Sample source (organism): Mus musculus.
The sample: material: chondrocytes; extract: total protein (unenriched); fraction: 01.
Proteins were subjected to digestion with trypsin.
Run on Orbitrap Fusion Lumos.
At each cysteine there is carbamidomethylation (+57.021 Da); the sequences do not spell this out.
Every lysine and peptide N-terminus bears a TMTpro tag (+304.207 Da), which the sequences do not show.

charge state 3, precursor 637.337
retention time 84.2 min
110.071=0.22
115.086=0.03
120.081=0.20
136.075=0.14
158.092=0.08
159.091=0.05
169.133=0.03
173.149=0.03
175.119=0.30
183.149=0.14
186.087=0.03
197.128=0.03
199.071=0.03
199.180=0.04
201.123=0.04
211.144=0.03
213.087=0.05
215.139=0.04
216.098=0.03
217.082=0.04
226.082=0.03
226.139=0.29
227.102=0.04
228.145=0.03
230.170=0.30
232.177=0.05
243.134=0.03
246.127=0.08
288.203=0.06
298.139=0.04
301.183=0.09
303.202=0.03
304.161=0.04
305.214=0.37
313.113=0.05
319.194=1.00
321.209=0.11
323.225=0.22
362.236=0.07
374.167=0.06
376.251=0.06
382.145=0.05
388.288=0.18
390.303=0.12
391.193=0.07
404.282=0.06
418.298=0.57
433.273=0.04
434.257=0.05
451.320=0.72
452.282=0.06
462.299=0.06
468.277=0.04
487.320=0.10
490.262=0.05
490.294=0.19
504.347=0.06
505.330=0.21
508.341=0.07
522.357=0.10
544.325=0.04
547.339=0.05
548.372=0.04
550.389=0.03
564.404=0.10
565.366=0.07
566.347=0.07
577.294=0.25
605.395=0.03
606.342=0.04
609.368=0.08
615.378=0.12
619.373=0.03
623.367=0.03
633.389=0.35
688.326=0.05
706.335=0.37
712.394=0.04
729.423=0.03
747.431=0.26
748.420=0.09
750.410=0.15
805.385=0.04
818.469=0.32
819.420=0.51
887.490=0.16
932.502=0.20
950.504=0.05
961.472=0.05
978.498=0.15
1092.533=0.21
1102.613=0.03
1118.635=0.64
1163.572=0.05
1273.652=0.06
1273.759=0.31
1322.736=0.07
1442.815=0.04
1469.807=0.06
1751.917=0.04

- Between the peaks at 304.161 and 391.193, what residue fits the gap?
  With a residue mass of 87.032, serine (S) matches the gap of 87.032.

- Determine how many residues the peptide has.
  14 residues in total.

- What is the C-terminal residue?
  Arginine, written R.

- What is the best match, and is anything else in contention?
  1. LSQNACILESVSER: 99%

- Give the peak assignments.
  158.092 y1-NH3
175.119 y1
304.161 y2
305.214 whole tag
374.167 y3-NH3
390.303 a1
391.193 y3
418.298 b1
487.320 b2-H2O
490.262 y4
505.330 b2
577.294 y5
605.395 a3
615.378 b3-H2O
633.389 b3
688.326 y6-H2O
706.335 y6
729.423 b4-H2O
747.431 b4
818.469 b5
819.420 y7
932.502 y8
950.504 a6
961.472 b6-NH3
978.498 b6
1092.533 y9
1163.572 y10

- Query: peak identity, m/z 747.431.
  That peak, m/z 747.431, is b4: the first 4 residues (LSQN), charge 1+.